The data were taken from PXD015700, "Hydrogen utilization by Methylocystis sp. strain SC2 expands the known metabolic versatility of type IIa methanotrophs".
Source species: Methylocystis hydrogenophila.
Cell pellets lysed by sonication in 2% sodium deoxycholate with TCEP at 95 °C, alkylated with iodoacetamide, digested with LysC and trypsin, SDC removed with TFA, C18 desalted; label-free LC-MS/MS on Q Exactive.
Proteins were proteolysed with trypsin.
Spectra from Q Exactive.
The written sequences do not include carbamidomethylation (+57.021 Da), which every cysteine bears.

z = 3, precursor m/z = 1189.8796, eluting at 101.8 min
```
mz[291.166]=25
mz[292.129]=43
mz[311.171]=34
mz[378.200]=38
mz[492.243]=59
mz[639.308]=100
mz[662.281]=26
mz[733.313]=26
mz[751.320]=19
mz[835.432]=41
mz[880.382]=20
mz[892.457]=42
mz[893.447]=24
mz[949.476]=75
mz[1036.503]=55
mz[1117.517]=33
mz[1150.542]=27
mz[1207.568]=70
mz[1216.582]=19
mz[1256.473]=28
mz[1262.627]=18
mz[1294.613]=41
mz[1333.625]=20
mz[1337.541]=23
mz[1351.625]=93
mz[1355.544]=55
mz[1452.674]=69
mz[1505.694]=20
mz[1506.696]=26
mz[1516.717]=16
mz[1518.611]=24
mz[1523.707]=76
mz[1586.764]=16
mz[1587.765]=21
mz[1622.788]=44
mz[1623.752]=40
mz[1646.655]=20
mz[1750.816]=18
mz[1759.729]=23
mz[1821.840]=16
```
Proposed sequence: STEGGTFASDMGDVYQLSVVATGSGNSGGPVFNSSGK, confident
Explained intensity: 84%; Backbone bonds with an ion: 21 of 36; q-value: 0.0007; Order not shown by the fragments: S1-A8, S9-D13, S18-V19, P30-V31, S35-K37
Peak labels: 291.166 -> y3+ | 378.200 -> y4+ | 492.243 -> y5+ | 639.308 -> y6+ | 835.432 -> y8+ | 892.457 -> y9+ | 949.476 -> y10+ | 1036.503 -> y11+ | 1150.542 -> y12+ | 1207.568 -> y13+ | 1294.613 -> y14+ | 1351.625 -> y15+ | 1452.674 -> y16+ | 1523.707 -> y17+ | 1622.788 -> y18+ | 751.320 -> b8+ | 1256.473 -> b13+ | 1355.544 -> b14+ | 1518.611 -> b15+ | 1646.655 -> b16+ | 1759.729 -> b17+ | 1333.625 -> y15-H2O+ | 1505.694 -> y17-H2O+ | 1506.696 -> y17-NH3+ | 662.281 -> b7-H2O+ | 733.313 -> b8-H2O+ | 1337.541 -> b14-H2O+ | 292.129 -> internal YQ | 311.171 -> internal GGPV